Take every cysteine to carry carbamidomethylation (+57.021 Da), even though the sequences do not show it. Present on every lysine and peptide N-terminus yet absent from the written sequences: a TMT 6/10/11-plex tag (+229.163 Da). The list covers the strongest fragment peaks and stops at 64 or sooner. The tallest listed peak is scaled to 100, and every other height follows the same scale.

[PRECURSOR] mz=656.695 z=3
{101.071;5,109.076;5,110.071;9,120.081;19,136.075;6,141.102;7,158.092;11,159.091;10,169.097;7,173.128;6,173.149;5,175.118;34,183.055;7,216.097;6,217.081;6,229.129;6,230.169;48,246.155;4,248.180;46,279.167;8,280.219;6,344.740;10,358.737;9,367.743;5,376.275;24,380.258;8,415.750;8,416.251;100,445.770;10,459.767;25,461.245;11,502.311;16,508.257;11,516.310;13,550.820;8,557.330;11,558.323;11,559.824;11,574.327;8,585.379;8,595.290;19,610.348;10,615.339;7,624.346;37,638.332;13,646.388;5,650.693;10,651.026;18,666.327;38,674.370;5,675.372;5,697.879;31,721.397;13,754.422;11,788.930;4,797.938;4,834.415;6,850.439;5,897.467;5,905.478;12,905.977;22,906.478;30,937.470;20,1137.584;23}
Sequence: KEDSISEFLSQAR - 0.99
PTMs: only the fixed ones
Elemental formula: C80[13C]8H144N20[15N]2O28
Calculated monoisotopic mass: 1967.0730 Da
Intensity explained: 55%
Bonds covered: 11 of 12
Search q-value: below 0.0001
Protein: G patch domain-containing protein 1 (Gpatch1, Q9DBM1)
Observed mass: 1967.063 Da
Order taken from the database: K1-E2
What each peak is: 175.118 [y1], 246.155 [y2], 461.245 [y4], 574.327 [y5], 721.397 [y6], 850.439 [y7], 937.470 [y8], 1137.584 [y10], 358.737 [b2^2], 416.251 [b3^2], 459.767 [b4^2], 516.310 [b5^2], 559.824 [b6^2], 624.346 [b7^2], 697.879 [b8^2], 754.422 [b9^2], 797.938 [b10^2], 158.092 [y1-NH3], 229.129 [y2-NH3], 550.820 [b6-H2O^2], 615.339 [b7-H2O^2], 788.930 [b10-H2O^2], 650.693 [p-H2O^3], 651.026 [p-NH3^3], 216.097 [int(SQ)], 217.081 [int(SE)], 101.071 [imm(Q)], 120.081 [imm(F)], 230.169 [cleaved tag]

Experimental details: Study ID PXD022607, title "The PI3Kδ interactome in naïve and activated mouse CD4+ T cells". The material is from Mus musculus. Sample conditions: material: CD4+ T cell blasts; extract: streptavidin affinity purification; mixed: p110δ-AviTag vs control pull-down, unstimulated vs TCR-stimulated. Protein digestion was performed with trypsin. Spectra from Q Exactive Plus, fragmentation method HCD.